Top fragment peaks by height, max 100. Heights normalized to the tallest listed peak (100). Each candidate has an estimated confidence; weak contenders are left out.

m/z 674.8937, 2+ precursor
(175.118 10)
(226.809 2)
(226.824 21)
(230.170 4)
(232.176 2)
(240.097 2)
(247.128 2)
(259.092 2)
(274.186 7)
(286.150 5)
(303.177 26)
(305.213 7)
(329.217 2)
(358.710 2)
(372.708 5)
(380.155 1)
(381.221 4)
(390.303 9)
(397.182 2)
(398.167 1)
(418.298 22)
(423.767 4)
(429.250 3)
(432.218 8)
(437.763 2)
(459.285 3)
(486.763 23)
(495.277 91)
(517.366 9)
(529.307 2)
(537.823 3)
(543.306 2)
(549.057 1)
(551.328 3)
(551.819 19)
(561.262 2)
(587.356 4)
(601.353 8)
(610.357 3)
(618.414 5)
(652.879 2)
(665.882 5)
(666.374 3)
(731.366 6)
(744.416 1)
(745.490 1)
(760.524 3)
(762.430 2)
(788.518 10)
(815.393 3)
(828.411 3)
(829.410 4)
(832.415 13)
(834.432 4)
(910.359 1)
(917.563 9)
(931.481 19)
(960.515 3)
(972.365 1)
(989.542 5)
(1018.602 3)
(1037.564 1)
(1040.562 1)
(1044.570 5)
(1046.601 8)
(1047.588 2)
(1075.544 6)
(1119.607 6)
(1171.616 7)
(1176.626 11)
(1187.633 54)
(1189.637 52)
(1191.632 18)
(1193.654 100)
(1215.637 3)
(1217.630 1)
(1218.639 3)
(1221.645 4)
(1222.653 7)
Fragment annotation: {"175.118": "y1", "286.150": "y2-NH3", "303.177": "y2", "305.213": "whole tag", "390.303": "a1", "418.298": "b1", "432.218": "y3", "517.366": "b2", "561.262": "y4", "618.414": "b3", "665.882": "p-H2O²⁺", "666.374": "p-NH3²⁺", "731.366": "y6", "760.524": "a5", "788.518": "b5", "815.393": "y7-NH3", "832.415": "y7", "917.563": "b6", "931.481": "y8", "1018.602": "a7", "1046.601": "b7"}
Candidate: [+304.2071]-IVTGIEEQR, probability 99%
Modified residues: a TMTpro tag on the N-terminus
Theoretical neutral mass: 1347.7683 Da
Mass error: +3.4 ppm

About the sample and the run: Digestion: trypsin. Mass spectrometer used: Orbitrap Fusion Lumos.